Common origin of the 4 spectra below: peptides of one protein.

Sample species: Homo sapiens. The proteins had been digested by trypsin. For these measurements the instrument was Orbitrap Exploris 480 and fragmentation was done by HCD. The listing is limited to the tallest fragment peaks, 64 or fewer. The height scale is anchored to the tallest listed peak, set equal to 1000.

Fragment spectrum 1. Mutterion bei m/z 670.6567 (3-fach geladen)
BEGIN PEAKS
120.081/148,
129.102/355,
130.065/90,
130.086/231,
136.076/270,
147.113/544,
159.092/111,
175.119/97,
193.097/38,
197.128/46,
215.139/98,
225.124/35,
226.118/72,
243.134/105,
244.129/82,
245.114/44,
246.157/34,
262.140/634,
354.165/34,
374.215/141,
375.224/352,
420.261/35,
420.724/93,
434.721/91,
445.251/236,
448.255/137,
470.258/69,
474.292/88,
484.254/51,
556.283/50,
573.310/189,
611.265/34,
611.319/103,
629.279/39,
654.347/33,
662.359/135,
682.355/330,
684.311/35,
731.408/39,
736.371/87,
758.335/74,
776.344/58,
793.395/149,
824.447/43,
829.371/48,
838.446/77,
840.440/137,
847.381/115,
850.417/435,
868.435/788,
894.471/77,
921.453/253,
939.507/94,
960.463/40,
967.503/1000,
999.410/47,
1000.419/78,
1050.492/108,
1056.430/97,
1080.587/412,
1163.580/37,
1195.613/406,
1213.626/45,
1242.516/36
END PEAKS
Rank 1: ELEEQFALEAGGYQAGAAR
ID confidence: secure
Assignments: 175.119 [y1+], 246.157 [y2+], 374.215 [y4+], 445.251 [y5+], 573.310 [y6+], 736.371 [y7+], 793.395 [y8+], 850.417 [y9+], 921.453 [y10+], 1050.492 [y11+], 1163.580 [y12+], 243.134 [b2+], 629.279 [b5+], 776.344 [b6+], 847.381 [b7+], 960.463 [b8+], 556.283 [y6-NH3+], 225.124 [b2-H2O+], 354.165 [b3-H2O+], 611.265 [b5-H2O+], 758.335 [b6-H2O+], 829.371 [b7-H2O+], 215.139 [a2+], 120.081 [immonium F], 136.076 [immonium Y]

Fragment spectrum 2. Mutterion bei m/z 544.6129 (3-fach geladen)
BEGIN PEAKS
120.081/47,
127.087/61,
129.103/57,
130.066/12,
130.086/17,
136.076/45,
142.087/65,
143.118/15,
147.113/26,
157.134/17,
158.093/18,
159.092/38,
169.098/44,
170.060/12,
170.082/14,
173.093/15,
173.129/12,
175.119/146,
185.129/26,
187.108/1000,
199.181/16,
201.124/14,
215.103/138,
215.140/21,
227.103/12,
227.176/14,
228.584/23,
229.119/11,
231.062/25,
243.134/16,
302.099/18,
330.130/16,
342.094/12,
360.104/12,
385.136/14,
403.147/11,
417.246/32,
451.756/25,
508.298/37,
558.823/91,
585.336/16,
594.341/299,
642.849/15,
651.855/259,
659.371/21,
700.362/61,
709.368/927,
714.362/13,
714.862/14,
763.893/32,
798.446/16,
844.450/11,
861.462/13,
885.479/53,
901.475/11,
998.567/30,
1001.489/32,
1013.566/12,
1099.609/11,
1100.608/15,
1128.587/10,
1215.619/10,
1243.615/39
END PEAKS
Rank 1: DVDDATLSRLELER
ID confidence: secure
Assignments: 175.119 [y1+], 417.246 [y3+], 659.371 [y5+], 451.756 [y7++], 508.298 [y8++], 558.823 [y9++], 594.341 [y10++], 651.855 [y11++], 709.368 [y12++], 215.103 [b2+], 330.130 [b3+], 158.093 [y1-NH3+], 798.446 [y6-NH3+], 885.479 [y7-NH3+], 998.567 [y8-NH3+], 1099.609 [y9-NH3+], 585.336 [y10-H2O++], 642.849 [y11-H2O++], 700.362 [y12-H2O++], 187.108 [a2+], 173.093 [int. AT], 173.129 [int. LS-CO], 201.124 [int. LS], 215.140 [int. TL], 231.062 [int. DD], 243.134 [int. LE], 302.099 [int. DDA], 403.147 [int. DDAT], 1100.608 [y9-NH3+ isotope]

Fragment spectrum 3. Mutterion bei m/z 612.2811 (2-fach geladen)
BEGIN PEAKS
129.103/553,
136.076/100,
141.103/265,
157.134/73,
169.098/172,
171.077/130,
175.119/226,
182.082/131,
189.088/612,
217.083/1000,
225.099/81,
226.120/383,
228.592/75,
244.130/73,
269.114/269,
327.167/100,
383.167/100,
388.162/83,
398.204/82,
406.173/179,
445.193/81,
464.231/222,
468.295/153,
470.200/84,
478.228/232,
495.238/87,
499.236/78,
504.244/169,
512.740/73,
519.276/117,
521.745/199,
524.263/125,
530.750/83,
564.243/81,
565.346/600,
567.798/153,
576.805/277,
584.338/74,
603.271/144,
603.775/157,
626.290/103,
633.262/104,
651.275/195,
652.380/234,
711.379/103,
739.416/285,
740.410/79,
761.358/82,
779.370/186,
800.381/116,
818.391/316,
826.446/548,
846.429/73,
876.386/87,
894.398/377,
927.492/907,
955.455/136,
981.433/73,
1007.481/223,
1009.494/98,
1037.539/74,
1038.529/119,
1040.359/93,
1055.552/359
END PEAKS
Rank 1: SELDKSSAHSY
ID confidence: secure
Assignments: 182.082 [y1+], 269.114 [y2+], 406.173 [y3+], 564.243 [y5+], 651.275 [y6+], 779.370 [y7+], 894.398 [y8+], 1007.481 [y9+], 504.244 [y9++], 217.083 [b2+], 445.193 [b4+], 818.391 [b8+], 955.455 [b9+], 478.228 [b9++], 521.745 [b10++], 388.162 [y3-H2O+], 633.262 [y6-H2O+], 761.358 [y7-H2O+], 876.386 [y8-H2O+], 495.238 [y9-H2O++], 800.381 [b8-H2O+], 512.740 [b10-H2O++], 189.088 [a2+], 603.271 [precursor-H2O++], 225.099 [int. HS], 244.130 [int. DK], 383.167 [int. SSAH], 136.076 [immonium Y], 603.775 [precursor-H2O++ isotope]
Looks chimeric with: APQTSSSPPPVR [z=2] - 169.098 [b2+], 175.119 [y1+], 398.204 [b4+], 468.295 [y4+], 565.346 [y5+], 652.380 [y6+], 739.416 [y7+], 826.446 [y8+], 927.492 [y9+], 1055.552 [y10+]

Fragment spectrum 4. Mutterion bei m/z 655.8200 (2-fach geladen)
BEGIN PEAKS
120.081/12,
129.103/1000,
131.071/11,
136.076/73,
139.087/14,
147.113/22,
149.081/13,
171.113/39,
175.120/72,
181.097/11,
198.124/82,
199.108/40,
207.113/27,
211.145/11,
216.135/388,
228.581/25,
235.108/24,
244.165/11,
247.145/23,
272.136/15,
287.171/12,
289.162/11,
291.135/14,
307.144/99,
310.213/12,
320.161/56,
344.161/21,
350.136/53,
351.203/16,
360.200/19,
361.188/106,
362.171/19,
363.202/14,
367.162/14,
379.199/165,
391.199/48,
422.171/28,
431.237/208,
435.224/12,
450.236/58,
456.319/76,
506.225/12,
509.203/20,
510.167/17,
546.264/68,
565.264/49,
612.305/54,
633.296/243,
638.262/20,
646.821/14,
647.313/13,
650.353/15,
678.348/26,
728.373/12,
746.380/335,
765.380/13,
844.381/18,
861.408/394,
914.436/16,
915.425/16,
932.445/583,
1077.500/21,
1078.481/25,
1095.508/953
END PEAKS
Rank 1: SKYADLSDAANR
ID confidence: secure
Assignments: 175.120 [y1+], 289.162 [y2+], 360.200 [y3+], 431.237 [y4+], 546.264 [y5+], 633.296 [y6+], 746.380 [y7+], 861.408 [y8+], 932.445 [y9+], 1095.508 [y10+], 612.305 [y11++], 216.135 [b2+], 379.199 [b3+], 450.236 [b4+], 565.264 [b5+], 678.348 [b6+], 765.380 [b7+], 272.136 [y2-NH3+], 728.373 [y7-H2O+], 844.381 [y8-NH3+], 914.436 [y9-H2O+], 915.425 [y9-NH3+], 1077.500 [y10-H2O+], 1078.481 [y10-NH3+], 198.124 [b2-H2O+], 199.108 [b2-NH3+], 361.188 [b3-H2O+], 362.171 [b3-NH3+], 351.203 [a3+], 650.353 [a6+], 646.821 [precursor-H2O++], 647.313 [precursor-NH3++], 207.113 [int. YA-CO], 235.108 [int. YA], 350.136 [int. YAD], 363.202 [int. KYA], 136.076 [immonium Y]

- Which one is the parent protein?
  Peripherin (PRPH, P41219).

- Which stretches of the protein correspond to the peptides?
  DVDDATLSRLELER (203-216), SKYADLSDAANR (289-300), ELEEQFALEAGGYQAGAAR (342-360), SELDKSSAHSY (460-470).

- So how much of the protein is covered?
  Together they cover 56 out of 470 residues (12%).